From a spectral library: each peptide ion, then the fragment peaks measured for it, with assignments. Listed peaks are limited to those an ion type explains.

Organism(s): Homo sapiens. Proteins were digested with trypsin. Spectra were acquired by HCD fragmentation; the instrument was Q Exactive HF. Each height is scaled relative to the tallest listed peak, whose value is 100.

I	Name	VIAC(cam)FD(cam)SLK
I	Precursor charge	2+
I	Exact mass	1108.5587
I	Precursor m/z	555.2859
                    m/z  Relative intensity [%]                     Ion
-----------------------------------------------------------------------
                120.081                      41                   imm F
                129.102                      64                  y1-H2O
                130.086                      54                  y1-NH3
                147.113                      90                      y1
                185.165                     100                      a2
                213.160                      35                      b2
                242.186                       9                  y2-H2O
                260.197                      41                      y2
                347.229                       7                      y3
                405.176                      10                y6-NH3^2
                519.281                       8                      y4
                666.344                      17                      y5
                826.377                      15                      y6
                897.414                      62                      y7
               1010.505                       5                      y8
$$$$
Match confidence: highly likely